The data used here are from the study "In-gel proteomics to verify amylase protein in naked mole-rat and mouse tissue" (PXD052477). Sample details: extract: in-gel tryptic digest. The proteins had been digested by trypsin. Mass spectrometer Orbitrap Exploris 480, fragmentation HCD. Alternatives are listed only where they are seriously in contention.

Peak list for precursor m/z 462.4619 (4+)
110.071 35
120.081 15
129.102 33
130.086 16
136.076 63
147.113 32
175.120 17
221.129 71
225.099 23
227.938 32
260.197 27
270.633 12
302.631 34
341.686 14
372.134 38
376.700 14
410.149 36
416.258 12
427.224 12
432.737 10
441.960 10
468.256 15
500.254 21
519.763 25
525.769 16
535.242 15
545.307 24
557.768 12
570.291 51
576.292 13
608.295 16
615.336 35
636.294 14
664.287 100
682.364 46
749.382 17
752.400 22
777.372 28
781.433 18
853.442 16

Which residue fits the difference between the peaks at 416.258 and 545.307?
The two peaks differ by 129.049; this matches glutamate (E), residue mass 129.043.

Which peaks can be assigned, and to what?
| m/z | ion |
|---|---|
| 136.076 | imm Y |
| 682.364 | y5 |
| 372.134 | b3 |
| 110.071 | imm H |
| 545.307 | y4 |
| 225.099 | b2 |
| 500.254 | y8(2+) |
| 781.433 | y6 |
| 175.120 | y1 |
| 525.769 | y9-64(2+) |
| 608.295 | y10(2+) |
| 468.256 | y8-64(2+) |
| 341.686 | y5(2+) |
| 576.292 | y10-64(2+) |
| 557.768 | y9(2+) |
| 416.258 | y3 |

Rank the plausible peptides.
SHM(+15.99)PYTDAM(+15.99)VHEIQR - 99%

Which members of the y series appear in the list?
y1, y3, y4, y5, y6, y8, y9 and y10.